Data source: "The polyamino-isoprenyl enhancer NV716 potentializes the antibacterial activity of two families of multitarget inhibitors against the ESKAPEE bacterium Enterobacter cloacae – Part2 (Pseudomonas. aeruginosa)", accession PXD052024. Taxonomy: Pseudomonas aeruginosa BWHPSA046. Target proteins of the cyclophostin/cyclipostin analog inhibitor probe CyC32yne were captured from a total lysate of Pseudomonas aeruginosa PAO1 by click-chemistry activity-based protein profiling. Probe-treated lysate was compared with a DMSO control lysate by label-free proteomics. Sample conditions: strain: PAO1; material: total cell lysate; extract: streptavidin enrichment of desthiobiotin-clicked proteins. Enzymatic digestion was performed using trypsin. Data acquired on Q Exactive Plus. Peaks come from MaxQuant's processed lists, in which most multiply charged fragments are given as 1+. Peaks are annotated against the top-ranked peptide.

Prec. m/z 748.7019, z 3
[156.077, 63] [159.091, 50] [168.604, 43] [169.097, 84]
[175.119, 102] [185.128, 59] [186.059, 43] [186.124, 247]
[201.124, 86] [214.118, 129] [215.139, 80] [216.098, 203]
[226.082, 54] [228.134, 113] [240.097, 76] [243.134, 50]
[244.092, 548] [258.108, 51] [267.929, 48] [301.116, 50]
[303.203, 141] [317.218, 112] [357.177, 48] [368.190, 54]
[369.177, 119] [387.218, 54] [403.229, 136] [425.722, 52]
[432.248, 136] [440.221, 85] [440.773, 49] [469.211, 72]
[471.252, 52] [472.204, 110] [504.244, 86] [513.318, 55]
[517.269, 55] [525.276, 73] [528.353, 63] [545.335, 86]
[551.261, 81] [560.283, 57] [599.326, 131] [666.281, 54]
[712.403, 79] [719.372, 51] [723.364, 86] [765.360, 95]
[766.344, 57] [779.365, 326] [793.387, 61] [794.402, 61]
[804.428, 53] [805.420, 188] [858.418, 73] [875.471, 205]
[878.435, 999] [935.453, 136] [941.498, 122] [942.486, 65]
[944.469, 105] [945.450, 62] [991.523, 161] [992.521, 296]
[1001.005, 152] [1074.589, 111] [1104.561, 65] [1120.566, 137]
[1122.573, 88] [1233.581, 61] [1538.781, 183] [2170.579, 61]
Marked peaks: y3 (303.20); y10 (1074.59); y13^2 (719.37); y14 (1538.78); y15^2 (805.42); y17^2 (944.47); y18^2 (1001.01); b2 (244.09); b3 (357.18); b4 (472.20); y16-NH3^2 (878.44); y17-H2O^2 (935.45); b2-H2O (226.08); a2 (216.10)
Best hit: AD[+57.0215]IDYATYEAHTTYGVIGVK
Reliability: 25%
Could also be: [+57.0215]-ADIDYATYEAHTTYGVIGVK 15%
Measured neutral mass: 2243.084 Da